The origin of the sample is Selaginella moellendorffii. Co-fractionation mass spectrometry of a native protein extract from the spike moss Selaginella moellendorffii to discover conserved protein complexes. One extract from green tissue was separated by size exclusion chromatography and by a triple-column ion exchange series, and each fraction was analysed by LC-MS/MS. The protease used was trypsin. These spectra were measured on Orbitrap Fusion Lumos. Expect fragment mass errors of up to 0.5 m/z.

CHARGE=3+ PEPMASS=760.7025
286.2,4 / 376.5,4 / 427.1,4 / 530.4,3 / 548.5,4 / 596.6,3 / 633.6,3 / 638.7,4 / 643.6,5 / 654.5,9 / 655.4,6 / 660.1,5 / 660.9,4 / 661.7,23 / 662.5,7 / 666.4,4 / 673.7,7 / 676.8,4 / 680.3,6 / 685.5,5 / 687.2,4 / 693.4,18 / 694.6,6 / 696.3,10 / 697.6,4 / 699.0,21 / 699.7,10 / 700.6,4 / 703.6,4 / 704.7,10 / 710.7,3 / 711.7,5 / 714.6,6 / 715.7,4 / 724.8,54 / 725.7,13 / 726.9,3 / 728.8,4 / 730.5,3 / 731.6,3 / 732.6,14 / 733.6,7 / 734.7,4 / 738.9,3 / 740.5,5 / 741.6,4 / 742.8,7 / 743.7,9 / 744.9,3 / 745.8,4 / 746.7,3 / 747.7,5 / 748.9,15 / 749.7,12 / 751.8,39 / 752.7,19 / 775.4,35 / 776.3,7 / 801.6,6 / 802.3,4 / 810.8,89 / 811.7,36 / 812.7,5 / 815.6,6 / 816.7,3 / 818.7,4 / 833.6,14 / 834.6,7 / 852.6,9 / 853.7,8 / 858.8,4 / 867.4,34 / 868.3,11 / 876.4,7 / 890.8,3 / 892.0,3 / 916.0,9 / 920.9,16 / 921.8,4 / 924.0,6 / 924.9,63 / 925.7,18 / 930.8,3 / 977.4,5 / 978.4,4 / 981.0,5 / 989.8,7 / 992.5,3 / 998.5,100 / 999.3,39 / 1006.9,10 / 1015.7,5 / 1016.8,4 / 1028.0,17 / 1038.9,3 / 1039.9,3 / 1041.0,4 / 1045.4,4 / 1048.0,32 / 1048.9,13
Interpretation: GEVFDLATGDFLYTPAGDVHR (very high)
PTMs: none
Elemental formula: C103H150N26O33
Organism: Selaginella moellendorffii
Interpreted peaks: {"b5": 548.5, "y6": 654.5, "b6": 661.7, "b6 isotope": 662.5, "y12^2+": 696.3, "y19^3+": 699.0, "y13^2+": 724.8, "b7": 732.6, "y7": 751.8, "y7 isotope": 752.7, "y14^2+": 775.4, "y15^2+": 810.8, "b8": 833.6, "y8": 852.6, "y16^2+": 867.4, "b9": 890.8, "y17^2+": 924.9, "y18^2+": 998.5, "y9": 1015.7, "y9 isotope": 1016.8}